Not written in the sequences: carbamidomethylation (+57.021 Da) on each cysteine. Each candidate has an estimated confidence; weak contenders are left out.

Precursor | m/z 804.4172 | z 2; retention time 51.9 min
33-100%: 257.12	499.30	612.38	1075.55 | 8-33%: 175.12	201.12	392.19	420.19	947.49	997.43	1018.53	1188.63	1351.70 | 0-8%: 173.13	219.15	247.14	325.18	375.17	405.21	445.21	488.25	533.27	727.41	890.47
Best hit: GAQYIGAGYDIPNIR, probability 90%
PTMs: none
Share of listed intensity explained: 91%
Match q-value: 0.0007
Neutral mass: 1606.820 Da
Marked peaks: 175.12 y(1), 499.30 y(4), 612.38 y(5), 727.41 y(6), 890.47 y(7), 947.49 y(8), 1018.53 y(9), 1075.55 y(10), 1188.63 y(11), 1351.70 y(12), 257.12 b(3), 420.19 b(4), 533.27 b(5), 392.19 a(4), 325.18 internal-IPN, 405.21 internal-QYI

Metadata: The proteins had been digested by trypsin. Acquired on Q Exactive HF.